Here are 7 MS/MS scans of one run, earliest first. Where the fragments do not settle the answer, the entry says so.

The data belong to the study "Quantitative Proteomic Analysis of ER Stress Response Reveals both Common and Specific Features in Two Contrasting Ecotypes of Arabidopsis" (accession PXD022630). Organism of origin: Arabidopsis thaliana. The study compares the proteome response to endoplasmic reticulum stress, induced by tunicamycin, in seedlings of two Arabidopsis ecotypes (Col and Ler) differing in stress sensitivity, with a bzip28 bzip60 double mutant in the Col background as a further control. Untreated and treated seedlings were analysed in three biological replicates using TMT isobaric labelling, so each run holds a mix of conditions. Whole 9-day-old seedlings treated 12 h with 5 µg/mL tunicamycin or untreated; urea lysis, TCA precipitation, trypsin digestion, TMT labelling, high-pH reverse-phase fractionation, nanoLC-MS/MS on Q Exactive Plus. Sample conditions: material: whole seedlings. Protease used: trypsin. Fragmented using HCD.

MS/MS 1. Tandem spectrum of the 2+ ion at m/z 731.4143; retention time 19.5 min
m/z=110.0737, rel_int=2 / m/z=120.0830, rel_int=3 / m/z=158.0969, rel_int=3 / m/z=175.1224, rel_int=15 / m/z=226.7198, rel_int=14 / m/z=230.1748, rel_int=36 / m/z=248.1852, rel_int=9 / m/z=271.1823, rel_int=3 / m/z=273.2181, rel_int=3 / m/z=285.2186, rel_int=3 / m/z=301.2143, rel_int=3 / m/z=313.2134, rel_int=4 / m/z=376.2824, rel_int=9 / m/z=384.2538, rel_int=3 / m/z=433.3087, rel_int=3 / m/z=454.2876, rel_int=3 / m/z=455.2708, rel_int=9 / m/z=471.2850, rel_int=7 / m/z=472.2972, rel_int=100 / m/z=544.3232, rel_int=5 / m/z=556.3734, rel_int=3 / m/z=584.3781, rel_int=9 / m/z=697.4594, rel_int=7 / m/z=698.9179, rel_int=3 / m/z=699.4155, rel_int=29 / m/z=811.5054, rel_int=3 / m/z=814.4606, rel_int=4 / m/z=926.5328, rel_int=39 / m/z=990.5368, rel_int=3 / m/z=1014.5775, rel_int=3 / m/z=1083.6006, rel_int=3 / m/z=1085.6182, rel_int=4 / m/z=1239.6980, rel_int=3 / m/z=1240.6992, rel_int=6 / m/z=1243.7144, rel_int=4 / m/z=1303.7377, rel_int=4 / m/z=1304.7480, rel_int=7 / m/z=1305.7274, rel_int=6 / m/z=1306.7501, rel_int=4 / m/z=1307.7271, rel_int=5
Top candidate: [TMT6plex]-M[Oxidation]ASILNDPSIR (0.99)
Error: +19.2 ppm; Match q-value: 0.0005; Residues the ladder does not order: S3-I4, L5-D7, P8-I10
Fragment assignments:
m/z=110.0737, rel_int=2, label=? / m/z=120.0830, rel_int=3, label=? / m/z=158.0969, rel_int=3, label=y1-NH3 / m/z=175.1224, rel_int=15, label=y1 / m/z=226.7198, rel_int=14, label=? / m/z=230.1748, rel_int=36, label=intact tag / m/z=248.1852, rel_int=9, label=? / m/z=271.1823, rel_int=3, label=y2-NH3 / m/z=273.2181, rel_int=3, label=? / m/z=285.2186, rel_int=3, label=? / m/z=301.2143, rel_int=3, label=? / m/z=313.2134, rel_int=4, label=? / m/z=376.2824, rel_int=9, label=? / m/z=384.2538, rel_int=3, label=b2-CH4SO / m/z=433.3087, rel_int=3, label=? / m/z=454.2876, rel_int=3, label=y4-H2O / m/z=455.2708, rel_int=9, label=y4-NH3 / m/z=471.2850, rel_int=7, label=b3-CH4SO / m/z=472.2972, rel_int=100, label=y4 / m/z=544.3232, rel_int=5, label=? / m/z=556.3734, rel_int=3, label=? / m/z=584.3781, rel_int=9, label=b4-CH4SO / m/z=697.4594, rel_int=7, label=b5-CH4SO / m/z=698.9179, rel_int=3, label=? / m/z=699.4155, rel_int=29, label=p-CH4SO++ / m/z=811.5054, rel_int=3, label=b6-CH4SO / m/z=814.4606, rel_int=4, label=y7 / m/z=926.5328, rel_int=39, label=b7-CH4SO / m/z=990.5368, rel_int=3, label=b7 / m/z=1014.5775, rel_int=3, label=y9 / m/z=1083.6006, rel_int=3, label=? / m/z=1085.6182, rel_int=4, label=y10 / m/z=1239.6980, rel_int=3, label=? / m/z=1240.6992, rel_int=6, label=? / m/z=1243.7144, rel_int=4, label=? / m/z=1303.7377, rel_int=4, label=? / m/z=1304.7480, rel_int=7, label=? / m/z=1305.7274, rel_int=6, label=? / m/z=1306.7501, rel_int=4, label=? / m/z=1307.7271, rel_int=5, label=?

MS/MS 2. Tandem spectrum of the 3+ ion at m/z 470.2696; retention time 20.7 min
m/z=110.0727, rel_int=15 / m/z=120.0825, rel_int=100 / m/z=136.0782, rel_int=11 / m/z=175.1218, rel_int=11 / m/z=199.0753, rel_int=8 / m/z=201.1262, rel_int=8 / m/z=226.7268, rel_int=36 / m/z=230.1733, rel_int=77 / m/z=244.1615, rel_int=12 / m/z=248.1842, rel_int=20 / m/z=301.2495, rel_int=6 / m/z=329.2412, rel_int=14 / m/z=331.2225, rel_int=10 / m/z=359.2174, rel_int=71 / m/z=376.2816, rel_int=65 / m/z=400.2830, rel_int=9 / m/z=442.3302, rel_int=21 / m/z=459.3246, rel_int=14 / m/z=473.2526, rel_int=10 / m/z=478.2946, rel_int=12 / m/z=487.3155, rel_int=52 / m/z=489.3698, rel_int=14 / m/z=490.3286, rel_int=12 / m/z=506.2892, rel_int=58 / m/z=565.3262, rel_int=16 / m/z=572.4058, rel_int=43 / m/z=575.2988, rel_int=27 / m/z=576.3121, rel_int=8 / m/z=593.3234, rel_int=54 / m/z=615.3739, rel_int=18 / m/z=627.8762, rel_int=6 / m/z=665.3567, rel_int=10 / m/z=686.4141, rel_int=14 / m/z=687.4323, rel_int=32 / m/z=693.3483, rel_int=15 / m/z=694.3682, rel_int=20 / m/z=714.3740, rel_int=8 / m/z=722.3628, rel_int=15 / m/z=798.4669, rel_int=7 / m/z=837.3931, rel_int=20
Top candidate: [TMT6plex]-EFSEDLT[Dehydrated]K[TMT6plex] (0.90)
Error: +15.5 ppm; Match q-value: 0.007; Residues the ladder does not order: none
Fragment assignments:
m/z=110.0727, rel_int=15, label=? / m/z=120.0825, rel_int=100, label=imm(F) / m/z=136.0782, rel_int=11, label=? / m/z=175.1218, rel_int=11, label=? / m/z=199.0753, rel_int=8, label=? / m/z=201.1262, rel_int=8, label=? / m/z=226.7268, rel_int=36, label=? / m/z=230.1733, rel_int=77, label=intact tag / m/z=244.1615, rel_int=12, label=? / m/z=248.1842, rel_int=20, label=? / m/z=301.2495, rel_int=6, label=? / m/z=329.2412, rel_int=14, label=? / m/z=331.2225, rel_int=10, label=a1 / m/z=359.2174, rel_int=71, label=b1 / m/z=376.2816, rel_int=65, label=y1 / m/z=400.2830, rel_int=9, label=? / m/z=442.3302, rel_int=21, label=? / m/z=459.3246, rel_int=14, label=y2 / m/z=473.2526, rel_int=10, label=? / m/z=478.2946, rel_int=12, label=a2 / m/z=487.3155, rel_int=52, label=? / m/z=489.3698, rel_int=14, label=? / m/z=490.3286, rel_int=12, label=? / m/z=506.2892, rel_int=58, label=b2 / m/z=565.3262, rel_int=16, label=a3 / m/z=572.4058, rel_int=43, label=y3 / m/z=575.2988, rel_int=27, label=? / m/z=576.3121, rel_int=8, label=? / m/z=593.3234, rel_int=54, label=b3 / m/z=615.3739, rel_int=18, label=? / m/z=627.8762, rel_int=6, label=? / m/z=665.3567, rel_int=10, label=? / m/z=686.4141, rel_int=14, label=? / m/z=687.4323, rel_int=32, label=y4 / m/z=693.3483, rel_int=15, label=? / m/z=694.3682, rel_int=20, label=a4 / m/z=714.3740, rel_int=8, label=? / m/z=722.3628, rel_int=15, label=b4 / m/z=798.4669, rel_int=7, label=y5-H2O / m/z=837.3931, rel_int=20, label=b5

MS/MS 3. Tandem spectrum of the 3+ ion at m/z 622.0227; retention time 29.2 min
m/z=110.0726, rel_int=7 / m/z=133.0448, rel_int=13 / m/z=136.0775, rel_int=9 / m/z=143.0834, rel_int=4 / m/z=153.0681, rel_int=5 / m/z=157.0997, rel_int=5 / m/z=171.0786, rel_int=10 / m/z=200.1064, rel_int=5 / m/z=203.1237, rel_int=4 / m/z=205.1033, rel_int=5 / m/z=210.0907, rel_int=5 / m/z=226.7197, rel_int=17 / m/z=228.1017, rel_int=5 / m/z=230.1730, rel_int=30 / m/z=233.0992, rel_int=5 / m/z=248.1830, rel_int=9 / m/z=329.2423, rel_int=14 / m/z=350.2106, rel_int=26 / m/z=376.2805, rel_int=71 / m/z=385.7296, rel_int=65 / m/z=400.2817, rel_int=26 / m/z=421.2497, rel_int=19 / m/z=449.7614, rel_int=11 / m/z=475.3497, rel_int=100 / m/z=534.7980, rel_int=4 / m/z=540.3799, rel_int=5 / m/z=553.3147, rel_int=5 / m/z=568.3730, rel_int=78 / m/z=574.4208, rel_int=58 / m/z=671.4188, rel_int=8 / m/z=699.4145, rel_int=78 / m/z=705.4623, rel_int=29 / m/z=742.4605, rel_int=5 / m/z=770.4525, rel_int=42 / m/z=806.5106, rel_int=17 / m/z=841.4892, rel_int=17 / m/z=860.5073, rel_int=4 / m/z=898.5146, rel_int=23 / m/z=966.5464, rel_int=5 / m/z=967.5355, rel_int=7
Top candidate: [TMT6plex]-VAPAMAAGC[Carbamidomethyl]TMVVK[TMT6plex] (0.99)
Error: +14.8 ppm; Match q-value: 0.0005; Residues the ladder does not order: P3-A4
Fragment assignments:
m/z=110.0726, rel_int=7, label=? / m/z=133.0448, rel_int=13, label=imm(C(cam)) / m/z=136.0775, rel_int=9, label=? / m/z=143.0834, rel_int=4, label=int(AA) / m/z=153.0681, rel_int=5, label=? / m/z=157.0997, rel_int=5, label=? / m/z=171.0786, rel_int=10, label=? / m/z=200.1064, rel_int=5, label=int(AAG) / m/z=203.1237, rel_int=4, label=? / m/z=205.1033, rel_int=5, label=int(TM-CO) / m/z=210.0907, rel_int=5, label=? / m/z=226.7197, rel_int=17, label=? / m/z=228.1017, rel_int=5, label=? / m/z=230.1730, rel_int=30, label=intact tag / m/z=233.0992, rel_int=5, label=int(TM) / m/z=248.1830, rel_int=9, label=? / m/z=329.2423, rel_int=14, label=b1 / m/z=350.2106, rel_int=26, label=? / m/z=376.2805, rel_int=71, label=y1 / m/z=385.7296, rel_int=65, label=? / m/z=400.2817, rel_int=26, label=b2 / m/z=421.2497, rel_int=19, label=? / m/z=449.7614, rel_int=11, label=? / m/z=475.3497, rel_int=100, label=y2 / m/z=534.7980, rel_int=4, label=? / m/z=540.3799, rel_int=5, label=a4 / m/z=553.3147, rel_int=5, label=? / m/z=568.3730, rel_int=78, label=b4 / m/z=574.4208, rel_int=58, label=y3 / m/z=671.4188, rel_int=8, label=a5 / m/z=699.4145, rel_int=78, label=b5 / m/z=705.4623, rel_int=29, label=y4 / m/z=742.4605, rel_int=5, label=a6 / m/z=770.4525, rel_int=42, label=b6 / m/z=806.5106, rel_int=17, label=y5 / m/z=841.4892, rel_int=17, label=b7 / m/z=860.5073, rel_int=4, label=? / m/z=898.5146, rel_int=23, label=b8 / m/z=966.5464, rel_int=5, label=y6 / m/z=967.5355, rel_int=7, label=?

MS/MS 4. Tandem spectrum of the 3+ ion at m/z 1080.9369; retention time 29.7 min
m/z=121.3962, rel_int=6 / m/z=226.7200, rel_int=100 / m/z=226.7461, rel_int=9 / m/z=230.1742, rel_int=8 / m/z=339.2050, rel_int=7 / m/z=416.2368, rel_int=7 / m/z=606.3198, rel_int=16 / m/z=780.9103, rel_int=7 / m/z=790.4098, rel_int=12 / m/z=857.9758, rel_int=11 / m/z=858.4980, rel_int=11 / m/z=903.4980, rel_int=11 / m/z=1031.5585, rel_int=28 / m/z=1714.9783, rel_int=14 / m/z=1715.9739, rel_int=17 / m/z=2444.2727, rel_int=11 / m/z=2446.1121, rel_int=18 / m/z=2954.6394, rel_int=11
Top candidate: [TMT6plex]-SMSAPSLQPLQGVPSGGLQSSEVK[TMT6plex]PSGR at M+1 (0.55)
Fragment assignments:
m/z=121.3962, rel_int=6, label=? / m/z=226.7200, rel_int=100, label=? / m/z=226.7461, rel_int=9, label=? / m/z=230.1742, rel_int=8, label=intact tag / m/z=339.2050, rel_int=7, label=int(LQP) / m/z=416.2368, rel_int=7, label=y4 / m/z=606.3198, rel_int=16, label=b4 / m/z=780.9103, rel_int=7, label=? / m/z=790.4098, rel_int=12, label=b6 / m/z=857.9758, rel_int=11, label=y15++ / m/z=858.4980, rel_int=11, label=? / m/z=903.4980, rel_int=11, label=b7 / m/z=1031.5585, rel_int=28, label=b8 / m/z=1714.9783, rel_int=14, label=y15 / m/z=1715.9739, rel_int=17, label=y15 isotope / m/z=2444.2727, rel_int=11, label=? / m/z=2446.1121, rel_int=18, label=? / m/z=2954.6394, rel_int=11, label=?

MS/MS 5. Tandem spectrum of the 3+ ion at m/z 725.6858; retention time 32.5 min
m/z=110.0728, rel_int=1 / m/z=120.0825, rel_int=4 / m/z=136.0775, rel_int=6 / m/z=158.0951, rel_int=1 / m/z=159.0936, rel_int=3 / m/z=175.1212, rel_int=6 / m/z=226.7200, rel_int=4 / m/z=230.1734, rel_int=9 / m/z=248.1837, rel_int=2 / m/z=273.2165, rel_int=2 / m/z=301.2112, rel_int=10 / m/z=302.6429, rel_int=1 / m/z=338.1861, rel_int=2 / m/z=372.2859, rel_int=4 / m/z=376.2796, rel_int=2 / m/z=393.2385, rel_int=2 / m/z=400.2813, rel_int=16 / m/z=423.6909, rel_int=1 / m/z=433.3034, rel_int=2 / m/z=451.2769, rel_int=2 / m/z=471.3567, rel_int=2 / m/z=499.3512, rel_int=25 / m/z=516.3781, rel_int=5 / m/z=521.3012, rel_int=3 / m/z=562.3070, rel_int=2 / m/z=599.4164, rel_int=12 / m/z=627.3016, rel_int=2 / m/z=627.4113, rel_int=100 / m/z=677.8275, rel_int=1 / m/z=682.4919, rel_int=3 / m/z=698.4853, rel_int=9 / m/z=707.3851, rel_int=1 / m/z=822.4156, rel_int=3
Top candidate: [TMT6plex]-AYGSSSDSSADSSTPPNGTR at M+2 (0.55) or [TMT6plex]-AYGSSSDSSADSSTPPN[Deamidated]GTR at M+1 (0.05)
Fragment assignments, taking the likeliest candidate:
m/z=110.0728, rel_int=1, label=? / m/z=120.0825, rel_int=4, label=? / m/z=136.0775, rel_int=6, label=imm(Y) / m/z=158.0951, rel_int=1, label=y1-NH3 / m/z=159.0936, rel_int=3, label=? / m/z=175.1212, rel_int=6, label=y1 / m/z=226.7200, rel_int=4, label=? / m/z=230.1734, rel_int=9, label=intact tag / m/z=248.1837, rel_int=2, label=? / m/z=273.2165, rel_int=2, label=a1 / m/z=301.2112, rel_int=10, label=b1 / m/z=302.6429, rel_int=1, label=? / m/z=338.1861, rel_int=2, label=? / m/z=372.2859, rel_int=4, label=? / m/z=376.2796, rel_int=2, label=? / m/z=393.2385, rel_int=2, label=? / m/z=400.2813, rel_int=16, label=? / m/z=423.6909, rel_int=1, label=? / m/z=433.3034, rel_int=2, label=? / m/z=451.2769, rel_int=2, label=? / m/z=471.3567, rel_int=2, label=? / m/z=499.3512, rel_int=25, label=? / m/z=516.3781, rel_int=5, label=? / m/z=521.3012, rel_int=3, label=b3 / m/z=562.3070, rel_int=2, label=? / m/z=599.4164, rel_int=12, label=? / m/z=627.3016, rel_int=2, label=? / m/z=627.4113, rel_int=100, label=? / m/z=677.8275, rel_int=1, label=? / m/z=682.4919, rel_int=3, label=? / m/z=698.4853, rel_int=9, label=? / m/z=707.3851, rel_int=1, label=? / m/z=822.4156, rel_int=3, label=?

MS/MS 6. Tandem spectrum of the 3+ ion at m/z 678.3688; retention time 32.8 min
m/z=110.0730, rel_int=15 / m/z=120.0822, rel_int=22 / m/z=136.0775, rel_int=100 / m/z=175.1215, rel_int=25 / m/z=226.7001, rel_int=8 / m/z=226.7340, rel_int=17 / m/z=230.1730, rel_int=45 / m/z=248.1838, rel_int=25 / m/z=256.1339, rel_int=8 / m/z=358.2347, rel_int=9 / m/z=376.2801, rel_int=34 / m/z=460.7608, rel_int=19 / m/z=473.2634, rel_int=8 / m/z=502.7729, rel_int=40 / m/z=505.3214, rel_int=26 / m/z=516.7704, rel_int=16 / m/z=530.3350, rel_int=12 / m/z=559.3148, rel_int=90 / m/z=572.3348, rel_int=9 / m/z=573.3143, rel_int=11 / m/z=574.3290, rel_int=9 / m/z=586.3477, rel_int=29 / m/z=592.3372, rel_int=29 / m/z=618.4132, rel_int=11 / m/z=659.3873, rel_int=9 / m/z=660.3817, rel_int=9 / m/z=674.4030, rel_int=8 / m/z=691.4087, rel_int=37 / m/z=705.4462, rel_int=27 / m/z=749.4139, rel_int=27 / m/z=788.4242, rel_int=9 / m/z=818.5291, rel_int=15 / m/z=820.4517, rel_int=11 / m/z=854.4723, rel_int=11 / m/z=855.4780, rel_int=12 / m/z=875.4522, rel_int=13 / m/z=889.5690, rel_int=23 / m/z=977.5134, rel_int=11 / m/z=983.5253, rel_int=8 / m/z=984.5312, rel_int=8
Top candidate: [TMT6plex]-QFSVYEATSEELIER at M+3 (0.90)
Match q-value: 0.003; Residues the ladder does not order: F2-S3, A7-T8, L12-E14
Fragment assignments:
m/z=110.0730, rel_int=15, label=? / m/z=120.0822, rel_int=22, label=imm(F) / m/z=136.0775, rel_int=100, label=imm(Y) / m/z=175.1215, rel_int=25, label=y1 / m/z=226.7001, rel_int=8, label=? / m/z=226.7340, rel_int=17, label=? / m/z=230.1730, rel_int=45, label=intact tag / m/z=248.1838, rel_int=25, label=? / m/z=256.1339, rel_int=8, label=? / m/z=358.2347, rel_int=9, label=b1 / m/z=376.2801, rel_int=34, label=? / m/z=460.7608, rel_int=19, label=? / m/z=473.2634, rel_int=8, label=? / m/z=502.7729, rel_int=40, label=? / m/z=505.3214, rel_int=26, label=? / m/z=516.7704, rel_int=16, label=? / m/z=530.3350, rel_int=12, label=y4 / m/z=559.3148, rel_int=90, label=? / m/z=572.3348, rel_int=9, label=? / m/z=573.3143, rel_int=11, label=? / m/z=574.3290, rel_int=9, label=b3-H2O / m/z=586.3477, rel_int=29, label=? / m/z=592.3372, rel_int=29, label=b3 / m/z=618.4132, rel_int=11, label=? / m/z=659.3873, rel_int=9, label=y5 / m/z=660.3817, rel_int=9, label=y5 isotope / m/z=674.4030, rel_int=8, label=? / m/z=691.4087, rel_int=37, label=b4 / m/z=705.4462, rel_int=27, label=? / m/z=749.4139, rel_int=27, label=? / m/z=788.4242, rel_int=9, label=y6 / m/z=818.5291, rel_int=15, label=? / m/z=820.4517, rel_int=11, label=? / m/z=854.4723, rel_int=11, label=b5 / m/z=855.4780, rel_int=12, label=b5 isotope / m/z=875.4522, rel_int=13, label=y7 / m/z=889.5690, rel_int=23, label=? / m/z=977.5134, rel_int=11, label=? / m/z=983.5253, rel_int=8, label=b6 / m/z=984.5312, rel_int=8, label=b6 isotope

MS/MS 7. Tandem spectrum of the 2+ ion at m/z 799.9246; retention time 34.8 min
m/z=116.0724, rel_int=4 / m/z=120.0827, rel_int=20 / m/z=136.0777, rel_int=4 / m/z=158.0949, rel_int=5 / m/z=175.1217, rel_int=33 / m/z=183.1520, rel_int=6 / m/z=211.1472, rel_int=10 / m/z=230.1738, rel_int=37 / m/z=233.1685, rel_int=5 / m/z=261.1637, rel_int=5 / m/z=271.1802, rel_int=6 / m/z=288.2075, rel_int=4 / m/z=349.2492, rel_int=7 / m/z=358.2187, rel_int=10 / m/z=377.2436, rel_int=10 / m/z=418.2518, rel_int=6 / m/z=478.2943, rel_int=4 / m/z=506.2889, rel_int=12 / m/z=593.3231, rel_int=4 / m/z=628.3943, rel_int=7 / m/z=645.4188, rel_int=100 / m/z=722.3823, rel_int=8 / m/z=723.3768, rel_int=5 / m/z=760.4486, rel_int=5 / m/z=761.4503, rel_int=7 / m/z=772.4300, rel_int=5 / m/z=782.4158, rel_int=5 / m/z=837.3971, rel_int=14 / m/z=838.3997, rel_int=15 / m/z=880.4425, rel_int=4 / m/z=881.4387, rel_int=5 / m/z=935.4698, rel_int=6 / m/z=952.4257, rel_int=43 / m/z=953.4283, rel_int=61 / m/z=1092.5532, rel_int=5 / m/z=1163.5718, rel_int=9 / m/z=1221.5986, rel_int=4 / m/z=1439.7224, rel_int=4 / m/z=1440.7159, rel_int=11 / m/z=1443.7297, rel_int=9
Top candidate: [TMT6plex]-FESEDDPLFLR at M+2 (0.99)
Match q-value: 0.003; Residues the ladder does not order: E4-D5, P7-F9
Fragment assignments:
m/z=116.0724, rel_int=4, label=? / m/z=120.0827, rel_int=20, label=imm(F) / m/z=136.0777, rel_int=4, label=? / m/z=158.0949, rel_int=5, label=y1-NH3 / m/z=175.1217, rel_int=33, label=y1 / m/z=183.1520, rel_int=6, label=int(PL-CO) / m/z=211.1472, rel_int=10, label=int(PL) / m/z=230.1738, rel_int=37, label=intact tag / m/z=233.1685, rel_int=5, label=int(LF-CO) / m/z=261.1637, rel_int=5, label=int(LF) / m/z=271.1802, rel_int=6, label=y2-NH3 / m/z=288.2075, rel_int=4, label=y2 / m/z=349.2492, rel_int=7, label=a1 / m/z=358.2187, rel_int=10, label=int(PLF) / m/z=377.2436, rel_int=10, label=b1 / m/z=418.2518, rel_int=6, label=y3-NH3 / m/z=478.2943, rel_int=4, label=a2 / m/z=506.2889, rel_int=12, label=b2 / m/z=593.3231, rel_int=4, label=b3 / m/z=628.3943, rel_int=7, label=y5-NH3 / m/z=645.4188, rel_int=100, label=y5 / m/z=722.3823, rel_int=8, label=? / m/z=723.3768, rel_int=5, label=? / m/z=760.4486, rel_int=5, label=y6 / m/z=761.4503, rel_int=7, label=y6 isotope / m/z=772.4300, rel_int=5, label=? / m/z=782.4158, rel_int=5, label=? / m/z=837.3971, rel_int=14, label=b5 / m/z=838.3997, rel_int=15, label=b5 isotope / m/z=880.4425, rel_int=4, label=? / m/z=881.4387, rel_int=5, label=? / m/z=935.4698, rel_int=6, label=? / m/z=952.4257, rel_int=43, label=b6 / m/z=953.4283, rel_int=61, label=b6 isotope / m/z=1092.5532, rel_int=5, label=? / m/z=1163.5718, rel_int=9, label=? / m/z=1221.5986, rel_int=4, label=? / m/z=1439.7224, rel_int=4, label=? / m/z=1440.7159, rel_int=11, label=? / m/z=1443.7297, rel_int=9, label=?